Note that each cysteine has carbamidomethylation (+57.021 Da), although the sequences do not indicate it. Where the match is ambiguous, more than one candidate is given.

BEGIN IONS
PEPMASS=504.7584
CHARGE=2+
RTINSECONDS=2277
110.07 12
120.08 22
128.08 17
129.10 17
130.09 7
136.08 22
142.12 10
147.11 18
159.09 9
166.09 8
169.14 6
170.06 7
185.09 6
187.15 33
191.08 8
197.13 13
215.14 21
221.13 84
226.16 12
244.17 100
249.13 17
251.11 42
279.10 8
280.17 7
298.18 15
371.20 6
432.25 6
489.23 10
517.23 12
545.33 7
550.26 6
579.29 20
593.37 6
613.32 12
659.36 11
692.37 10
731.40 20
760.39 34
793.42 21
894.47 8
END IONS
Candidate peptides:
  TFFTMHPK, probability 0.99
Modifications: none; Calculated mass: 1007.4899 Da; Precursor error: +12.3 ppm; Bond coverage: 4 of 7
Peak labels: immonium H = 110.07; immonium F = 120.08; y1-H2O+ = 129.10; y1-NH3+ = 130.09; y1+ = 147.11; a2+ = 221.13; y2-H2O+ = 226.16; y2+ = 244.17; b2+ = 249.13; y5+ = 613.32; y6+ = 760.39
Probable second peptide in the scan: LTTLGYDPK (2+), giving b2+ = 215.14; y5+ = 579.29; y6+ = 692.37; y7+ = 793.42; y8+ = 894.47

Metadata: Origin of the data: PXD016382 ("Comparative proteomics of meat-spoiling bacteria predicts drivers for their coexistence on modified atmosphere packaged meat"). Recorded for this sample: material: bacterial cells; medium: meat simulation medium; time: exponential growth phase. The protease here was trypsin. The fragmentation method was HCD, and the measurements were made on Q Exactive HF-X.